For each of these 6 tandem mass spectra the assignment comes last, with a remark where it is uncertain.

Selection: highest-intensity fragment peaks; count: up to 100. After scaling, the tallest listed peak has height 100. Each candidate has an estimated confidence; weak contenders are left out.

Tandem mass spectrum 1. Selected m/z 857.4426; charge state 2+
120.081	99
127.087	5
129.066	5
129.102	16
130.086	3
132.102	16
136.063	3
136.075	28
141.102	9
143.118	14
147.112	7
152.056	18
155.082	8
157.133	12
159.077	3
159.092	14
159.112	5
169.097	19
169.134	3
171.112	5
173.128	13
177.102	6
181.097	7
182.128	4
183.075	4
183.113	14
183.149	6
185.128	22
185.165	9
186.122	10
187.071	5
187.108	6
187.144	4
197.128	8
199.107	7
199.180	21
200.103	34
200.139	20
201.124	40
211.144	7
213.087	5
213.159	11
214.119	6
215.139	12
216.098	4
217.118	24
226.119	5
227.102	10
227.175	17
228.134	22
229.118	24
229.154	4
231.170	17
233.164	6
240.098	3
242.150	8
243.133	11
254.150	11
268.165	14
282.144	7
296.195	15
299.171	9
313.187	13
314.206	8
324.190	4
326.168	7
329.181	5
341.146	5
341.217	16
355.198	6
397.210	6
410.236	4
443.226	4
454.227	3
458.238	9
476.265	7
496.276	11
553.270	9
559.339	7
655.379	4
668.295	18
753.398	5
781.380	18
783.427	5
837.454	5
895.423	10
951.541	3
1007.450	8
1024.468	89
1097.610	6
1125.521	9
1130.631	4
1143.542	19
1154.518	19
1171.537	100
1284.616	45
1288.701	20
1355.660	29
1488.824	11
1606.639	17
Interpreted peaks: {"immonium F": 120.081, "y1": 132.102, "a2": 201.124, "y2-18": 213.159, "b2": 229.118, "y2": 231.170, "internal-AQV": 299.171, "internal-LAQ": 313.187, "y3-18": 341.217, "b6": 668.295, "b7": 781.380, "b8": 895.423, "b9-17": 1007.450, "b9": 1024.468, "a10": 1143.542, "b10-17": 1154.518, "b10": 1171.537, "b11": 1284.616, "b12": 1355.660}
Top candidate: DLSSHQLNEFLAQVL 0.99
Intensity explained: 44%
Protein's organism: Mus musculus
Order not fixed by the main ion series: D1-L2, S3-Q6

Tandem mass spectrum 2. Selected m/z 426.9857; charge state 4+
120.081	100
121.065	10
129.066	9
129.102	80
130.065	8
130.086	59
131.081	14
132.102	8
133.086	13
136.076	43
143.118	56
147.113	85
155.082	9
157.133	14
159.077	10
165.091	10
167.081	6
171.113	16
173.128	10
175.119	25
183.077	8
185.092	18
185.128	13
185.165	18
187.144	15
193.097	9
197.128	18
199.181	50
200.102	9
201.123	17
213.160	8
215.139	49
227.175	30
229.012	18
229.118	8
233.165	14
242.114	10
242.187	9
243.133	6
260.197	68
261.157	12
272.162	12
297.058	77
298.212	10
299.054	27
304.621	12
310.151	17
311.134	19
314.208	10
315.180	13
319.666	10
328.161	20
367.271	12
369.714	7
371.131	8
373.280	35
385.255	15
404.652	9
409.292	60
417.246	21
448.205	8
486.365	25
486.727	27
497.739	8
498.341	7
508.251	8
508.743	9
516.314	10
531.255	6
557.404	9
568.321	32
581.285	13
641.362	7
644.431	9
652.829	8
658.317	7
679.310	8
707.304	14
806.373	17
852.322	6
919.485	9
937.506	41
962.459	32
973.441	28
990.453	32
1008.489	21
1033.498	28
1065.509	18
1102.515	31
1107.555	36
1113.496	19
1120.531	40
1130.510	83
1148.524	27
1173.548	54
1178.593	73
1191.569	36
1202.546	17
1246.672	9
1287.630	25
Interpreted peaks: {"y1-18": 129.102, "y1-17": 130.086, "y1": 147.113, "b2-17": 183.077, "y3(2+)": 187.144, "b2": 200.102, "y2-18": 242.187, "y2": 260.197, "internal-SAL": 272.162, "internal-ALI": 298.212, "b3-18": 310.151, "b3-17": 311.134, "y6-17(2+)": 314.208, "b3": 328.161, "y3": 373.280, "y4": 486.365, "y5": 557.404, "y6": 644.431, "a6": 679.310, "b6": 707.304, "b7": 806.373, "a9": 962.459, "b9": 990.453, "a11": 1120.531, "b11-18": 1130.510, "b11": 1148.524, "b12-17": 1202.546, "y12-18": 1246.672}
Top candidate: QAQIEVVPSASALIIK with a calcium ion in place of two protons (+37.947 Da) (unlocalised) 0.90
Protein's organism: Mus musculus

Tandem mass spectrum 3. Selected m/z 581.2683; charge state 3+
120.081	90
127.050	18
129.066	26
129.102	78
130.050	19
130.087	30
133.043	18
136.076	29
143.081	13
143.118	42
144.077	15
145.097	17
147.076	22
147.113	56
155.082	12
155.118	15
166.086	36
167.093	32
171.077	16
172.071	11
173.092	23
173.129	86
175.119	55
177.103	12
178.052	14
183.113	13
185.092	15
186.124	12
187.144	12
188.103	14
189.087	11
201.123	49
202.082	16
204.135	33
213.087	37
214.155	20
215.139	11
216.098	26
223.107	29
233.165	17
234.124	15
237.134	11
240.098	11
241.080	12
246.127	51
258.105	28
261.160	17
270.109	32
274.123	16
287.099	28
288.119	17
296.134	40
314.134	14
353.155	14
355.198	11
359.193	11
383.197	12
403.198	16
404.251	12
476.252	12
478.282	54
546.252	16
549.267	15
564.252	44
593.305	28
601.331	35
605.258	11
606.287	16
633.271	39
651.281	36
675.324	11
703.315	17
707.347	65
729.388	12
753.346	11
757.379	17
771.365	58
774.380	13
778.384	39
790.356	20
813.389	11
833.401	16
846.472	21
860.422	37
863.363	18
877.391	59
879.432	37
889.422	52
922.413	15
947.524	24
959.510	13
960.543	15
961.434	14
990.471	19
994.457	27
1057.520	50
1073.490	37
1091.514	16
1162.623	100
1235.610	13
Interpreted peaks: {"immonium F": 120.081, "a1": 167.093, "y1": 175.119, "internal-DTA-18": 270.109, "internal-NDG": 287.099, "internal-DTA": 288.119, "b2": 296.134, "internal-PDT": 314.134, "b3": 353.155, "y4": 478.282, "y10(2+)": 546.252, "b5": 564.252, "y5": 593.305, "b6-18": 633.271, "b6": 651.281, "y6": 707.347, "y7": 778.384, "b8": 863.363, "y8": 879.432, "y9": 994.457, "y10-18": 1073.490, "y10": 1091.514}
Top candidate: (cam)-HTGPNSPDTANDGFVR 0.45; alternatively H(cam)TGPNSPDTANDGFVR 0.20; alternatively something unlisted 0.35
These differ only in where the modification sits.

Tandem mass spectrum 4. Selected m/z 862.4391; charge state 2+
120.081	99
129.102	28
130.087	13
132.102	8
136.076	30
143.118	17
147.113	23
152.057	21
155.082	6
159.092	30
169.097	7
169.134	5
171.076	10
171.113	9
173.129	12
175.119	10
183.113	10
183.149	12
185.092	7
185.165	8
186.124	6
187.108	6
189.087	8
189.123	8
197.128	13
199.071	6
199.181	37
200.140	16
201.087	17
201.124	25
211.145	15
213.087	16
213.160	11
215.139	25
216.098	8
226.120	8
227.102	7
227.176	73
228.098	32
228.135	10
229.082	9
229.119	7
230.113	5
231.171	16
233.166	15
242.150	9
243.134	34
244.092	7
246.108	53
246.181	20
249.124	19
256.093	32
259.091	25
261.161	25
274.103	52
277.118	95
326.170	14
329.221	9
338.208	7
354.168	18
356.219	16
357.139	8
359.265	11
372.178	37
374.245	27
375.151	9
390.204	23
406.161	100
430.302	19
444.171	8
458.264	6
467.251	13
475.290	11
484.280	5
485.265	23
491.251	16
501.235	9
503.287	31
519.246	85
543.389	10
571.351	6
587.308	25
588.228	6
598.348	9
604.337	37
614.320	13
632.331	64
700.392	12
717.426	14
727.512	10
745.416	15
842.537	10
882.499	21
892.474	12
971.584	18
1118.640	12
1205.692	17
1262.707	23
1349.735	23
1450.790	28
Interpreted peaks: {"immonium F": 120.081, "y1-18": 129.102, "y1-17": 130.087, "y1": 147.113, "a2": 246.108, "y2": 246.181, "b2-18": 256.093, "b2": 274.103, "b3-18": 357.139, "y3": 359.265, "b3": 375.151, "y4": 430.302, "b4-18": 444.171, "y5": 543.389, "b6-18": 588.228, "y7": 727.512, "y8": 842.537, "y9": 971.584, "y10": 1118.640, "y11": 1205.692, "y12": 1262.707, "y13": 1349.735, "y14": 1450.790}
Top candidate: (cam)-SETSGSFEDALLAIVK 0.50; alternatively SE(cam)TSGSFEDALLAIVK 0.15; alternatively something unlisted 0.35
These differ only in where the modification sits.

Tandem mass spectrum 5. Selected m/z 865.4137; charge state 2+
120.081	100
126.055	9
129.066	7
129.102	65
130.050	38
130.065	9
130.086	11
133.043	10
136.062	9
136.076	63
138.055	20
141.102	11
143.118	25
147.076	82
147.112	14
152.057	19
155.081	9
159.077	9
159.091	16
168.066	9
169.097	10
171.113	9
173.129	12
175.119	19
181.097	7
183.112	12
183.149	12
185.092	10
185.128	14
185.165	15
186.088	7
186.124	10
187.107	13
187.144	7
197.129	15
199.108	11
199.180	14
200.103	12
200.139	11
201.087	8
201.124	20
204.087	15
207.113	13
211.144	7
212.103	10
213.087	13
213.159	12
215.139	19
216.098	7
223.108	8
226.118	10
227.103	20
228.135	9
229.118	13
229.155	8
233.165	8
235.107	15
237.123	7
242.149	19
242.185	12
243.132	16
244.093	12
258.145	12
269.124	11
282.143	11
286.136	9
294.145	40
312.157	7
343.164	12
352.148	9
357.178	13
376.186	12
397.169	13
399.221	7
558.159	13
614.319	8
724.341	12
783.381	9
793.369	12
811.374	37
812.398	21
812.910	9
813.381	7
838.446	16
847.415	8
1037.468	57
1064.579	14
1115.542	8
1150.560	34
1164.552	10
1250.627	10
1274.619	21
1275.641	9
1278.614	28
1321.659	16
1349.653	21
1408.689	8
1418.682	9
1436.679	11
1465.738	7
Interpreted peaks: {"immonium F": 120.081, "y1-18": 129.066, "y1-17": 130.050, "y1": 147.076, "y2": 294.145, "b6": 724.341, "b14-18(2+)": 783.381, "b7-18": 793.369, "b7": 811.374, "b9": 1037.468, "b10": 1150.560, "b11": 1278.614, "a12": 1321.659, "b12": 1349.653, "a13": 1408.689, "b13-18": 1418.682, "b13": 1436.679}
Top candidate: RFGSEFSPELQASFQ 0.99
Intensity explained: 32%
Protein's organism: Bos taurus
Order not fixed by the main ion series: R1-F6, P8-E9

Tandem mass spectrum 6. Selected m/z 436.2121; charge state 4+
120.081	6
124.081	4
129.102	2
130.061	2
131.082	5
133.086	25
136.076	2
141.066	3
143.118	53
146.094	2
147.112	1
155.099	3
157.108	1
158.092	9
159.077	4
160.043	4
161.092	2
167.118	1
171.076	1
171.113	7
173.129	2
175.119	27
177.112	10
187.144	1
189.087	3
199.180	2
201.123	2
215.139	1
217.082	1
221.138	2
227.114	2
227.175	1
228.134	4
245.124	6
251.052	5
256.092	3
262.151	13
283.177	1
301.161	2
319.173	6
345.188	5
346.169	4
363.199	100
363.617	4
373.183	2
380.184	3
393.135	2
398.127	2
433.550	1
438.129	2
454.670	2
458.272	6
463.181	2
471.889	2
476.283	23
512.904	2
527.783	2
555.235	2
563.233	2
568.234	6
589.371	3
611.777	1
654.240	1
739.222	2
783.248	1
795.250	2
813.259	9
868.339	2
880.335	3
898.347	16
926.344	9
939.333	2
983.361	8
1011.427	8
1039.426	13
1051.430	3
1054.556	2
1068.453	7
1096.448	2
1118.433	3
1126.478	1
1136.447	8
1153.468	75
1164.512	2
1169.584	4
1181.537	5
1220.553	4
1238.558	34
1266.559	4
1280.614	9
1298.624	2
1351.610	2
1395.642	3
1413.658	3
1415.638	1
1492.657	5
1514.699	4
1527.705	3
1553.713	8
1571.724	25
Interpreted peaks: nothing assigned
Top candidate: none found

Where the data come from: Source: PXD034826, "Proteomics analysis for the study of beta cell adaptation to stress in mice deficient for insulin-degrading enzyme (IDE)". Biological source: Mus musculus. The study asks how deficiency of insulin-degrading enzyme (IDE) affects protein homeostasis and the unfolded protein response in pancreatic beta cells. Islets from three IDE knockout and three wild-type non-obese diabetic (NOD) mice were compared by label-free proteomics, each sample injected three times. Digest: trypsin. Source instrument: timsTOF. Where isotope peaks gave a fragment's charge, it was converted to its singly charged m/z.